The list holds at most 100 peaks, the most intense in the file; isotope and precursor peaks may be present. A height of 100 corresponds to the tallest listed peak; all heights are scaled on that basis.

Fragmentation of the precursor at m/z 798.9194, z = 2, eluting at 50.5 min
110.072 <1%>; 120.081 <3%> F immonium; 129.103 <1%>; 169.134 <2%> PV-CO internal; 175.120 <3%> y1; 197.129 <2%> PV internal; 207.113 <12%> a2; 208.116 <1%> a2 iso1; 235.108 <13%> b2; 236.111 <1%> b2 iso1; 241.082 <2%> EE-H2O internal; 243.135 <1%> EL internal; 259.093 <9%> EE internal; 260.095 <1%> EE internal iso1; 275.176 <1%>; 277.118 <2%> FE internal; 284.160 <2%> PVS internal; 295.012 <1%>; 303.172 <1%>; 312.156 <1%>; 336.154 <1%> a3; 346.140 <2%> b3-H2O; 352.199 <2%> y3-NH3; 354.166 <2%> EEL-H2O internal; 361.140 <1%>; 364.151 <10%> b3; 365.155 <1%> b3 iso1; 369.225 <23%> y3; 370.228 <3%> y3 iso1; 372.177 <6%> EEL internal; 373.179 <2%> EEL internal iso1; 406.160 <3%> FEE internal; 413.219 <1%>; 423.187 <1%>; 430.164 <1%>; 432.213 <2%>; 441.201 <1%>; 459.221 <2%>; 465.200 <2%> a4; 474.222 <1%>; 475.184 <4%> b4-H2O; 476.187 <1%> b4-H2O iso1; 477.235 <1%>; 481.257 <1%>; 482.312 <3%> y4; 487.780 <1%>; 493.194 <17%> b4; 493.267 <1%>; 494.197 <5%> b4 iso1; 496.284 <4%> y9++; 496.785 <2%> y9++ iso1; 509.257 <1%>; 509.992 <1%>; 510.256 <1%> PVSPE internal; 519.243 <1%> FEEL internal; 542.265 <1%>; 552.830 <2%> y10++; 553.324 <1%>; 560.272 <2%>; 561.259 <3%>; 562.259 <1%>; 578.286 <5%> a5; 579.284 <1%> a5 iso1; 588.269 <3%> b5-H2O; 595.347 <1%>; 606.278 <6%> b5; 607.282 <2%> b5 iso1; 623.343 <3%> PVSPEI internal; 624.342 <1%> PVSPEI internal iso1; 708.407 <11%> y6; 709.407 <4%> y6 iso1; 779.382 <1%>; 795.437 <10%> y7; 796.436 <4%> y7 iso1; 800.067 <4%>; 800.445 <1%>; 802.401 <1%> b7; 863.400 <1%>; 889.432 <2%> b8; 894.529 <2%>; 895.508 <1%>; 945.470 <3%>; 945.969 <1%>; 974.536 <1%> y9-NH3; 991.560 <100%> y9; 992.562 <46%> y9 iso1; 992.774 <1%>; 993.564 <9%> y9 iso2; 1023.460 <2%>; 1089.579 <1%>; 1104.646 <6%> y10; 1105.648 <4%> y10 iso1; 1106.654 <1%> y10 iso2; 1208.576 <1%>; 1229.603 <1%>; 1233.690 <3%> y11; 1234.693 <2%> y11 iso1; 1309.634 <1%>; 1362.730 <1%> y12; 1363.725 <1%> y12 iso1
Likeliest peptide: SFEELPVSPEIPPR (prob. 99%)
Molecular formula: C73H113N17O23
Monoisotopic mass: 1595.8195 Da
Explained intensity: 89%
Bond coverage: 9 of 13
Protein's organism: Homo sapiens
Order not shown by the fragments: S1-F2, P6-V7, P9-E10

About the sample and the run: In terms of species, the sample is from Homo sapiens. The protein sample was treated with trypsin for digestion. Ions fragmented via HCD.